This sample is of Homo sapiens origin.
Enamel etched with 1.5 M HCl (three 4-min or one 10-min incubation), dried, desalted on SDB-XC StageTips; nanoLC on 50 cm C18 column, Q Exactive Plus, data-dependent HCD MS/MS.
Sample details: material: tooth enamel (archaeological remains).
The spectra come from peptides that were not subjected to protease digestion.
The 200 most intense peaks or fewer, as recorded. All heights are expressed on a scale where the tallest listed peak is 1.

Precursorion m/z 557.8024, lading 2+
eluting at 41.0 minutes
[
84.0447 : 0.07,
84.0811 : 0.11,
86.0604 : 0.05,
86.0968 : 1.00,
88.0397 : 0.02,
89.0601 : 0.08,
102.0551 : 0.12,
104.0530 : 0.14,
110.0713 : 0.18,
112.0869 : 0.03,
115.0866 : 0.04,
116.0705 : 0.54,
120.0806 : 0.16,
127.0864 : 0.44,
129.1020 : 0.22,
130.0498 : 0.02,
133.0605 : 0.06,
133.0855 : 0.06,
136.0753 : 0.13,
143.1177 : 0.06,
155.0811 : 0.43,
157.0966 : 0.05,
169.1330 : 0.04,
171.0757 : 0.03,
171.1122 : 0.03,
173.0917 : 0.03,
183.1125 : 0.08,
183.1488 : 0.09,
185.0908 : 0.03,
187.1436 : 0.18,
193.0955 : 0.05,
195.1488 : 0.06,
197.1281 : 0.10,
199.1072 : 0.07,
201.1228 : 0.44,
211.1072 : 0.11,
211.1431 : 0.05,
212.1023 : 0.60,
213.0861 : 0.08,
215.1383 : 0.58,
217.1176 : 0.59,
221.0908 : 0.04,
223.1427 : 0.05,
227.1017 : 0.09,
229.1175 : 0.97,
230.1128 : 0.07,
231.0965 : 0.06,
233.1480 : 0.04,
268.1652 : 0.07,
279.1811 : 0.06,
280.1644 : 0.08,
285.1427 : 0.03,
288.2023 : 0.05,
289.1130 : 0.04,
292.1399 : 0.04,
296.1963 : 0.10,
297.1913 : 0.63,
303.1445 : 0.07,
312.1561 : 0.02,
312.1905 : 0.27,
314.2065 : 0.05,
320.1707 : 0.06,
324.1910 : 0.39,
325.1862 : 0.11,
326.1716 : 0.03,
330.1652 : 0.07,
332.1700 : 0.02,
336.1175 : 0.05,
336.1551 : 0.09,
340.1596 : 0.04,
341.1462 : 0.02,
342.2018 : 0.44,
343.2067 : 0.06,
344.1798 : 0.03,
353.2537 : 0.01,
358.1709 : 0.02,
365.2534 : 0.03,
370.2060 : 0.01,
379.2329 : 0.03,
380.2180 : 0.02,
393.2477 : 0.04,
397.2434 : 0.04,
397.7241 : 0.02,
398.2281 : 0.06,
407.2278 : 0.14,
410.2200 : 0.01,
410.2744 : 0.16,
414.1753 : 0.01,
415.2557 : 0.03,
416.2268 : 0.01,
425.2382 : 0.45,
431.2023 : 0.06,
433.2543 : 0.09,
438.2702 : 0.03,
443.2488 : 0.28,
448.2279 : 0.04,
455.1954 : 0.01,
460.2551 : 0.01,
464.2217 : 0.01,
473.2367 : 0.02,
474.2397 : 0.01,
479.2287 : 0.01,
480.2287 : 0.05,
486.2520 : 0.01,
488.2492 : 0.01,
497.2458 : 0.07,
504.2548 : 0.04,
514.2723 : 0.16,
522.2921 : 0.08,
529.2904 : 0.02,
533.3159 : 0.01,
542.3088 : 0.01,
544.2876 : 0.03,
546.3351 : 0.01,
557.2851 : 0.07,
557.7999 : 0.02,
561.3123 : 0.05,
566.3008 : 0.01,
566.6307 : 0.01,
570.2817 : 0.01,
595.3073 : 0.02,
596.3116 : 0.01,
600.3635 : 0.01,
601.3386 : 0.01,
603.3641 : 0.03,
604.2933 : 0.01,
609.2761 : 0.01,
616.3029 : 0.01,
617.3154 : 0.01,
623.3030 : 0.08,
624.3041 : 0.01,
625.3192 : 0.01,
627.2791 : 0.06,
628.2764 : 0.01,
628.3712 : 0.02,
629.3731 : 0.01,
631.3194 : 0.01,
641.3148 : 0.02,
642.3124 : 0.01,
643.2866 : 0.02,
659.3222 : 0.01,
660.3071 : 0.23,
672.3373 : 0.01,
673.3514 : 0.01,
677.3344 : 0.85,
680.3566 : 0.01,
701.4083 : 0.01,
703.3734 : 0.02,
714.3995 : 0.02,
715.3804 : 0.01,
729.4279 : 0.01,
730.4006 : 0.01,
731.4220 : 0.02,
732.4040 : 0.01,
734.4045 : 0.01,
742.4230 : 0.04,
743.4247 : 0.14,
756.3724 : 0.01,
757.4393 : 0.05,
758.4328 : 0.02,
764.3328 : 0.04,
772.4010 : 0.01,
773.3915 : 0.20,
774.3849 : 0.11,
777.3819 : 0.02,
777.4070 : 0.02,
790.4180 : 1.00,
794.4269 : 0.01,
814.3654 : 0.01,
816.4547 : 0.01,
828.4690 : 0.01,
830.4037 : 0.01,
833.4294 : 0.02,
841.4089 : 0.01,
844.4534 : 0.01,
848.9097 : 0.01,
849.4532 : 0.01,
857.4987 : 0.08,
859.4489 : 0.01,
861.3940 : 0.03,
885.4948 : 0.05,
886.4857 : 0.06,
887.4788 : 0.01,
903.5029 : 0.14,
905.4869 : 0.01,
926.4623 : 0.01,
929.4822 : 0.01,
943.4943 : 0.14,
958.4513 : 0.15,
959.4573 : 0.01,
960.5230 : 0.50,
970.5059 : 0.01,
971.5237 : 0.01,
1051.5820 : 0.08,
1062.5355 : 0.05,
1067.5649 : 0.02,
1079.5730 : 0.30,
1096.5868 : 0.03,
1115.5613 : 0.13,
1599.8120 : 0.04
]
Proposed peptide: GPGLIYRQPN (high, 99%)
PTMs: none
Formula: C50H79N15O14
Mass error: -2.6 ppm
Explained intensity: 42%
Source protein: Alpha-2-HS-glycoprotein (AHSG, P02765)
Location: 22-31
Marked peaks: 84.0447 Imm-Q-NH3, 86.0968 Imm-L/I, 112.0869 Imm-R-NH3, 127.0864 a2, 133.0605 y1, 136.0753 Imm-Y, 155.0811 b2, 212.1023 b3, 213.0861 y2-NH3, 230.1128 y2, 268.1652 int. PGL, 297.1913 a4, 325.1862 b4, 340.1596 y3-H2O, 341.1462 y3-NH3, 358.1709 y3, 410.2744 a5, 433.2543 int. IYR, 438.2702 b5, 443.2488 b8 2+, 448.2279 int. YRQ, 497.2458 y4-NH3, 514.2723 y4, 529.2904 y9 2+, 546.3351 int. LIYR, 557.7999 parent 2+, 561.3123 int. IYRQ, 601.3386 b6, 660.3071 y5-NH3, 677.3344 y5, 757.4393 b7, 773.3915 y6-NH3, 790.4180 y6, 857.4987 a8, 885.4948 b8, 903.5029 y7, 943.4943 y8-NH3, 960.5230 y8